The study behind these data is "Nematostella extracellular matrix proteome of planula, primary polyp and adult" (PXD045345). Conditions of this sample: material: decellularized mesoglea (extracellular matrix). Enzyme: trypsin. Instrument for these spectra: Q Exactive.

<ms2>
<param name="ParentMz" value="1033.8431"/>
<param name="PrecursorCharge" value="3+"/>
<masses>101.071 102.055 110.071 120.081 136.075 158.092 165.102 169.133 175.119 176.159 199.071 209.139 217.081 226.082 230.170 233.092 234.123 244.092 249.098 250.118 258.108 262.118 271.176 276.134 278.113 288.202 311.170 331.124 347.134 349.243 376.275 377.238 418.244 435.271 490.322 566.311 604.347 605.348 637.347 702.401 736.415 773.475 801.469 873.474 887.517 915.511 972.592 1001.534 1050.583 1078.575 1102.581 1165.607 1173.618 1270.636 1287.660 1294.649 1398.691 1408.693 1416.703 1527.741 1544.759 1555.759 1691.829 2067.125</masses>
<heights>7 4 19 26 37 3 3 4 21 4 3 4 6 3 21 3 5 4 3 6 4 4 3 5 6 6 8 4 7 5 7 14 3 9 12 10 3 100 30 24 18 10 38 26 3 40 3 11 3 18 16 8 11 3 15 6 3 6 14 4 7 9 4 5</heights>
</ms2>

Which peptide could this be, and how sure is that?
1) [TMT6plex]-FLDPVNYSENFQENATQHVAMFLR (0.99)

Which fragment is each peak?
y1+ = 175.119; y2+ = 288.202; y3+ = 435.271; y4+ = 566.311; y5+ = 637.347; y6+ = 736.415; y7+ = 873.474; y8+ = 1001.534; y9+ = 1102.581; y10+ = 1173.618; y11+ = 1287.660; y12+ = 1416.703; y13+ = 1544.759; y14+ = 1691.829; b1+ = 377.238; b2+ = 490.322; b3+ = 605.348; b4+ = 702.401; b5+ = 801.469; b6+ = 915.511; b7+ = 1078.575; b8+ = 1165.607; b9+ = 1294.649; b10+ = 1408.693; b11+ = 1555.759; y1-NH3+ = 158.092; y2-NH3+ = 271.176; y3-NH3+ = 418.244; y11-NH3+ = 1270.636; y12-H2O+ = 1398.691; y13-NH3+ = 1527.741; a1+ = 349.243; a5+ = 773.475; a6+ = 887.517; a7+ = 1050.583; int. SE-H2O = 199.071; int. SE = 217.081; int. EN-H2O = 226.082; int. NF-CO = 234.123; int. EN = 244.092; int. NY-CO = 250.118; int. QE = 258.108; int. NF = 262.118; int. FQ = 276.134; int. NY = 278.113; int. PVN = 311.170; int. SEN = 331.124; imm. Q = 101.071; imm. E = 102.055; imm. H = 110.071; imm. F = 120.081; imm. Y = 136.075; tag ion = 230.170

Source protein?
PX domain-containing protein kinase-like protein (NEMVEDRAFT_v1g228135, A7RJF7), residues 114 to 137.